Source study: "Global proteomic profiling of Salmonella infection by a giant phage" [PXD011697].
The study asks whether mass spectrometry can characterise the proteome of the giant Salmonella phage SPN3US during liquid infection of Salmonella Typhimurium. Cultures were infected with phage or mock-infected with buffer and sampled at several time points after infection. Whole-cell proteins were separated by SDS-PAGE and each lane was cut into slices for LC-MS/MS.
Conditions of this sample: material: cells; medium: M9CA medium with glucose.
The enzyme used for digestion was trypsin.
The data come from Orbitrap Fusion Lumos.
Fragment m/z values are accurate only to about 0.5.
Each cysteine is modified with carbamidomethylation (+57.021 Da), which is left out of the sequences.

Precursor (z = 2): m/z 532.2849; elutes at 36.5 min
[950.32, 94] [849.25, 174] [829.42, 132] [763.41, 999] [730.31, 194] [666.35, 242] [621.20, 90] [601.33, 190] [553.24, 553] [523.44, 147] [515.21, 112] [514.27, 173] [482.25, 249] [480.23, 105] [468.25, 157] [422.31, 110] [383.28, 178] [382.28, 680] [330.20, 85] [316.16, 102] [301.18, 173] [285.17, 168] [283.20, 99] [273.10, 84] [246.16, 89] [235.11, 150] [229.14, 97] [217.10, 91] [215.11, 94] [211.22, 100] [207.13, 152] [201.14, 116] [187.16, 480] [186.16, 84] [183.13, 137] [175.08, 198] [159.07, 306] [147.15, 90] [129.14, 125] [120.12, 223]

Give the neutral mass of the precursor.
1062.555 Da, found by subtracting 1.00728 from the m/z and multiplying the difference by 2.

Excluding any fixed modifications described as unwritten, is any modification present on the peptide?
No, none.

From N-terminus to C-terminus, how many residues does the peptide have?
10 amino acid residues.

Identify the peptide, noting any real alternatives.
  DANPLAVHAR (confident)

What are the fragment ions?
  159.07 a2
  175.08 y1
  187.16 b2
  229.14 y2-NH3
  246.16 y2
  273.10 a3
  301.18 b3
  382.28 y7++
  482.25 y4
  523.44 prec-H2O++
  553.24 y5
  666.35 y6
  763.41 y7

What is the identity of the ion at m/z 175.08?
m/z 175.08, ion y1, the last residue (R), charge 1+.

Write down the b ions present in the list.
b2 and b3.